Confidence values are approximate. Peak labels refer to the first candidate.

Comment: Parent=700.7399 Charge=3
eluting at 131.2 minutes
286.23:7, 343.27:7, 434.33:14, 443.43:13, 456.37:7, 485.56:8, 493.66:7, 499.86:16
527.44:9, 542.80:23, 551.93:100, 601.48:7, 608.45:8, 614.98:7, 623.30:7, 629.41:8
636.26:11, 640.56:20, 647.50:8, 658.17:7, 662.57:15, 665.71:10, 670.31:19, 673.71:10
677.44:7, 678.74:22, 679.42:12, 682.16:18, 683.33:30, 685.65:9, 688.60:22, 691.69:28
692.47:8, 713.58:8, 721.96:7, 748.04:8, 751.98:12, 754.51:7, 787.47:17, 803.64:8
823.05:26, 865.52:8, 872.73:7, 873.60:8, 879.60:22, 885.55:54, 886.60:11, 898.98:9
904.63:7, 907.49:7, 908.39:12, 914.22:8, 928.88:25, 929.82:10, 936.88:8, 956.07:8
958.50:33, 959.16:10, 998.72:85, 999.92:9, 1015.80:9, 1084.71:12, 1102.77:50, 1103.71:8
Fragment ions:
b2: 286.23
b8++: 443.43
y4: 456.37
b9++: 499.86
y5: 527.44
y10++: 551.93
y11++: 608.45
y6: 640.56
b6: 685.65
b13-H2O++: 721.96
b7-H2O: 754.51
b14++: 787.47
y7: 803.64
b15++: 823.05
b16++ or y16++: 879.60
b8: 885.55
b8 13C: 886.60
y8: 904.63
y17++: 908.39
b9: 998.72
b9 13C: 999.92
y10: 1102.77
y10 13C: 1103.71
Proposed sequence: [Carbamidomethyl]-DIGRSVSLLPTTYIAIVPK (uncertain, 45%); alternatively D[Carbamidomethyl]IGRSVSLLPTTYIAIVPK (outside chance, 5%); alternatively anything else (uncertain, 50%)
Observed mass: 2099.198 Da

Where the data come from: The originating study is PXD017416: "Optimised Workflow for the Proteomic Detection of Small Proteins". The sample analysed here came from Bacillus subtilis subsp. subtilis str. 168. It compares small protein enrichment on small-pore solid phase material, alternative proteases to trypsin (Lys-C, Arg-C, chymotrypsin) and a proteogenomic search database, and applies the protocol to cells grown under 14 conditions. Sample conditions: strain: 168 trp+; material: cells; extract: Lys-C digest; method: LTQ Orbitrap Elite, CID. The sample was digested using trypsin. Fragment ions were generated by CID. Expect fragment mass errors of up to 0.5 m/z.